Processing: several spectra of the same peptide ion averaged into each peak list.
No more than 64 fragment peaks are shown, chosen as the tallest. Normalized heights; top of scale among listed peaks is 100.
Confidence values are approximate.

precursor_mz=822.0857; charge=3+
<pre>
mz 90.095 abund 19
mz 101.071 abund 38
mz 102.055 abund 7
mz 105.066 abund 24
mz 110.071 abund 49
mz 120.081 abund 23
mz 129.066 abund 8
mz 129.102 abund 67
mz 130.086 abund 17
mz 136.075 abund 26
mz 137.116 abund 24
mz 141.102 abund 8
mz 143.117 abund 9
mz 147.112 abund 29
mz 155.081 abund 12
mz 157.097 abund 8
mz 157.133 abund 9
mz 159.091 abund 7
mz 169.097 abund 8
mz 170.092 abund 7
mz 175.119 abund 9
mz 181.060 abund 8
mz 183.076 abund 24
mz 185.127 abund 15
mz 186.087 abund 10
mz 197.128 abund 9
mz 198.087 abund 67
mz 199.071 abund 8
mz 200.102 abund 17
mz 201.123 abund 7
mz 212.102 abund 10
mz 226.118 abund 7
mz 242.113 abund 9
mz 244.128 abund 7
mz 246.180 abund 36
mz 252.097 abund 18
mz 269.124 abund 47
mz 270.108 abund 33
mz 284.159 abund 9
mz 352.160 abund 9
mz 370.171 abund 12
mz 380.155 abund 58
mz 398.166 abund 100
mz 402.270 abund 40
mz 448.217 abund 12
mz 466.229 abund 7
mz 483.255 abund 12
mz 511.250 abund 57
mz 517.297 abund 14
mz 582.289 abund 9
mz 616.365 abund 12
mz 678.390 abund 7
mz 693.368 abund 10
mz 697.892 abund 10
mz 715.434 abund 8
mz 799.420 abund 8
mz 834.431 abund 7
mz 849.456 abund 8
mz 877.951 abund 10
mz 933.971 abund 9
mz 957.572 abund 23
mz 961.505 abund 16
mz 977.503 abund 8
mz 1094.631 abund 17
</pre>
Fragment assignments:
101.071	imm(Q)
110.071	imm(H)
129.102	y1-H2O
130.086	y1-NH3
147.112	y1
155.081	a2
157.097	internal-GV
157.133	internal-LA-CO
183.076	b2
185.127	internal-LA
200.102	internal-AQ
242.113	a3
246.180	y2
252.097	b3-H2O
270.108	b3
370.171	a4
380.155	b4-H2O
398.166	b4
402.270	y4
483.255	a5
511.250	b5
517.297	y5
582.289	b6
616.365	y6
697.892	y14(2+)
715.434	y7
834.431	y17(2+)
877.951	y18(2+)
957.572	y10
977.503	y20(2+)
1094.631	y11
Likeliest peptide: Q(pyro)ASQLAQSASDTAQHGGKVVDGVVK
Est. probability: 99%
Alternative assignments: n/a
Modified residues: cyclisation to pyroglutamate on Q1; Chemical formula: C103H170N32O38; Calculated monoisotopic mass: 2463.2354 Da; Explained intensity: 63%; Species: Escherichia coli

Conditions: Sample origin: Escherichia coli. Peptide fragmentation: HCD.